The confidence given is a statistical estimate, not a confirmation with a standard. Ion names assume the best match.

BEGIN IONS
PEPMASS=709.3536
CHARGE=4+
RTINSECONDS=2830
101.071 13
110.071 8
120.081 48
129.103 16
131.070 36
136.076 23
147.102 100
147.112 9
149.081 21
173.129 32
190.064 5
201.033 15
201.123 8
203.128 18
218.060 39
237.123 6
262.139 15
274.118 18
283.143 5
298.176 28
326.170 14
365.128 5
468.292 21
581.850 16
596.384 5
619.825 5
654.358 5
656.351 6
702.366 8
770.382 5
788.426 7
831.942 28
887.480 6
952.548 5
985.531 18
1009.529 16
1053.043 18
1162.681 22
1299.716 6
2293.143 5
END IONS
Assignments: 101.071 = Q immonium, 110.071 = H immonium, 120.081 = F immonium, 136.076 = Y immonium, 190.064 = a(2), 218.060 = b(2), 365.128 = b(3), 468.292 = y(4), 581.850 = y(10) 2+, 596.384 = y(5), 654.358 = y(17) 3+, 702.366 = y(19) 3+, 788.426 = y(13) 2+, 831.942 = y(14) 2+, 887.480 = y(15)-NH3 2+, 952.548 = y(8), 1009.529 = y(18) 2+, 1053.043 = y(19) 2+, 1162.681 = y(10), 1299.716 = y(11)
Likeliest peptide: GC(+57.02)FYTTSGGLQSFEHPLNELKPVPR
Reliability: 90%
Alternatives: n/a
Formula: C127H192N34O38S; Theoretical neutral mass: 2833.3857 Da; Explained intensity: 44%; Cleavages seen: 12 of 24; Precursor neutral mass: 2833.385 Da; Residues whose order the peaks leave open: G1-C2, Y4-T6, G9-Q11, F13-E14, P16-L17, N18-L20, P22-R25

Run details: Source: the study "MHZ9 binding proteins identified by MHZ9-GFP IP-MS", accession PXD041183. Sample organism: Oryza sativa. Sample conditions: material: etiolated seedlings; treatment: ethylene; dose: 10 μL/L; time: 8 h ethylene, 2-day-old seedlings; extract: GFP-Trap immunoprecipitation. Digest: trypsin. The instrument used was Q Exactive.